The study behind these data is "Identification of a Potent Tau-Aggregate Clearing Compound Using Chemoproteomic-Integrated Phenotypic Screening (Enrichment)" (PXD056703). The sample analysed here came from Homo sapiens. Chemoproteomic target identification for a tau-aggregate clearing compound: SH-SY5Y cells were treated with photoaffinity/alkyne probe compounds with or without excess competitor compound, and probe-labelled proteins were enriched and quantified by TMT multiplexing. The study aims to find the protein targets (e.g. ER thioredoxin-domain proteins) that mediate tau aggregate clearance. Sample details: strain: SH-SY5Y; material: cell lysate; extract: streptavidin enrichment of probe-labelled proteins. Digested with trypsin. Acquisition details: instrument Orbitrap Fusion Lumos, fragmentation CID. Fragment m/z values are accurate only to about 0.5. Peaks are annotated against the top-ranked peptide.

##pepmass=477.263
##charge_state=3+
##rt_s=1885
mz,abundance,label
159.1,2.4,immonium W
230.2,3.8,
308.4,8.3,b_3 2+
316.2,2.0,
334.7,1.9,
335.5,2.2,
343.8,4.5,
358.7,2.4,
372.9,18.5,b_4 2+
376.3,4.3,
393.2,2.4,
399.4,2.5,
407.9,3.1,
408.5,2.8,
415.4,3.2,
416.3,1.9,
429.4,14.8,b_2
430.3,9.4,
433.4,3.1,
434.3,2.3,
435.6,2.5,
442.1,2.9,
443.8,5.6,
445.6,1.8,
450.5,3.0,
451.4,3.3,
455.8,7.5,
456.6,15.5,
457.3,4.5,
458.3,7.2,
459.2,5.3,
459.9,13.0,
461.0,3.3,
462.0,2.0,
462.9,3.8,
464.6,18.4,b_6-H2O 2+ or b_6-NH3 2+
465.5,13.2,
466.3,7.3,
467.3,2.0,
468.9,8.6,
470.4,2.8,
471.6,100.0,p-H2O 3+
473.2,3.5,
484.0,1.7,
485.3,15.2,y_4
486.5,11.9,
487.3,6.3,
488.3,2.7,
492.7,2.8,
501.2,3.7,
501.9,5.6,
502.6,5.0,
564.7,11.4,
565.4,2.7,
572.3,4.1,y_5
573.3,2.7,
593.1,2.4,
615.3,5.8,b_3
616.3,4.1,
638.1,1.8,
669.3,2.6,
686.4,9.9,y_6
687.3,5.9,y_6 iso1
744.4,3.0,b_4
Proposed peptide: K[TMT6plex]AWENSPNVR
Certainty: about even
Neutral mass: 1428.767 Da